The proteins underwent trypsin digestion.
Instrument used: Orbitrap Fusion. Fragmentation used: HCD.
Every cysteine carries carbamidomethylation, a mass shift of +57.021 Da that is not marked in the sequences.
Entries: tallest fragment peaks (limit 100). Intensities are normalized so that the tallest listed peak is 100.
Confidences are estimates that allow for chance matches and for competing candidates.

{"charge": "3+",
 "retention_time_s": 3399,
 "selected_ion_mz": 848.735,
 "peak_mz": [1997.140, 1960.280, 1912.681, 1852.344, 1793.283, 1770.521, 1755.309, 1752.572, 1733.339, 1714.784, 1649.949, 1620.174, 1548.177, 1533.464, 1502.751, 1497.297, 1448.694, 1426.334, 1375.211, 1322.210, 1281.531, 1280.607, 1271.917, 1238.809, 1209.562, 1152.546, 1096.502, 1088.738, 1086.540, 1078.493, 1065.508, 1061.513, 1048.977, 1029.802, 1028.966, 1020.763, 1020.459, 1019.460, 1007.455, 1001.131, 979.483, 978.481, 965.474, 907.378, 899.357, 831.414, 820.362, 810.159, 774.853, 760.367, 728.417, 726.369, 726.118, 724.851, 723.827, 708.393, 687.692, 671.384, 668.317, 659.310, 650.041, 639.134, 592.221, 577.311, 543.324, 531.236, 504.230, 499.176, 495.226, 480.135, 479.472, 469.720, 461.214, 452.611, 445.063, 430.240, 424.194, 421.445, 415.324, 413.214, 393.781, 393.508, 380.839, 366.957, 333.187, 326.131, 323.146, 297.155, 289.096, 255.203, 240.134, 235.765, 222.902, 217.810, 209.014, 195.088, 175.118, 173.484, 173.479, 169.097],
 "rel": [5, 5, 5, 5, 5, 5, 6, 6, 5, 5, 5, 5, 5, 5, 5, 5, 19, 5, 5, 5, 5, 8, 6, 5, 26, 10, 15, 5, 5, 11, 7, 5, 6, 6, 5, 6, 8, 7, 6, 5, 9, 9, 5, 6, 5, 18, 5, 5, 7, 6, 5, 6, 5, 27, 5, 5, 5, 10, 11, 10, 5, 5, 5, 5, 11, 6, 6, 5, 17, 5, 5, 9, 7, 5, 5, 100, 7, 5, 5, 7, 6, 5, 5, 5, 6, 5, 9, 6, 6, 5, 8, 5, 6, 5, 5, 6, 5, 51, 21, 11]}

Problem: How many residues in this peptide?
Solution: 25 residues in total.

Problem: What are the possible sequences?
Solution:
1. GHQTPTTNTSAPAAGSSFCQIPASR: 0.99

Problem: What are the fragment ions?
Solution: 169.10 is internal-AP, 175.12 is y1, 195.09 is b2, 240.13 is internal-APA, 289.10 is internal-CQ, 297.16 is internal-PAAG, 323.15 is b3, 333.19 is y3, 413.21 is y4-NH3, 424.19 is b4, 430.24 is y4, 469.72 is b9^2, 543.32 is y5, 659.31 is b14-H2O^2, 668.32 is b14^2, 671.38 is y6, 724.85 is y14^2, 760.37 is y15^2, 774.85 is b17-H2O^2, 820.36 is b8-NH3, 831.41 is y7, 978.48 is y8, 979.48 is y8 isotope, 1007.46 is b10-H2O, 1048.98 is b21-H2O^2, 1065.51 is y9, 1078.49 is b11-H2O, 1096.50 is b11, 1152.55 is y10, 1209.56 is y11, 1280.61 is y12, 1448.69 is y14

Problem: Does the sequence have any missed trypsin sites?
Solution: Count: 0.

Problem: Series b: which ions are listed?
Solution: b2, b3, b4, b9, b11 and b14.